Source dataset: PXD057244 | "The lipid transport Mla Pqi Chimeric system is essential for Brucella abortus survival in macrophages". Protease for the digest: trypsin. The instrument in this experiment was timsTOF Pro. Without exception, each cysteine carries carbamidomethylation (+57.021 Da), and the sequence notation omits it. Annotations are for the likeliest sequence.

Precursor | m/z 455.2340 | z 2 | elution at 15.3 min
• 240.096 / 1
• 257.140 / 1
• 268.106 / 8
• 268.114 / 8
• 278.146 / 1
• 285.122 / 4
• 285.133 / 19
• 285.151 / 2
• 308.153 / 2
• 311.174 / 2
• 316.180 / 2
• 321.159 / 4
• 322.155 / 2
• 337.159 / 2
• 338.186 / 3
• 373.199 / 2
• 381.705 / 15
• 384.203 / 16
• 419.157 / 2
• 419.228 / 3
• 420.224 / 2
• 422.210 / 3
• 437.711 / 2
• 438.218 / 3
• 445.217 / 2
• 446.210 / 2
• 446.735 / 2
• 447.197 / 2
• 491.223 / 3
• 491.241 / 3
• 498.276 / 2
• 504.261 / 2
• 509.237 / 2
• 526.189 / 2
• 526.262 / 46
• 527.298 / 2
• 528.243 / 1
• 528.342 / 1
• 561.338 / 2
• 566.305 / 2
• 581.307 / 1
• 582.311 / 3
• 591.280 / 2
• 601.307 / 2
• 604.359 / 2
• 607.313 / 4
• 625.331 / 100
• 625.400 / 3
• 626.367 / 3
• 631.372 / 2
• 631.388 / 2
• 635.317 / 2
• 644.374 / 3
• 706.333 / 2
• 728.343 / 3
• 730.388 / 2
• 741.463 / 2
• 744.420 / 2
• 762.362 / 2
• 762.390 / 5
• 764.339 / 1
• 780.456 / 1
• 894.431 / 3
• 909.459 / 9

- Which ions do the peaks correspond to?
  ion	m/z
a2	257.140
b2	285.133
y2-NH3	321.159
y2	338.186
b3	384.203
y4-NH3	509.237
y4	526.262
y5	625.331
y6	762.390
precursor	909.459

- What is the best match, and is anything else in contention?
  FHVSTYR
Posterior probability: 0.99
Other possibilities: nothing close

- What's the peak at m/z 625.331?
  m/z 625.331 is labelled y5, which refers to the last 5 residues (VSTYR), charge 1+.

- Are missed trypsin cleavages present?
  No, none.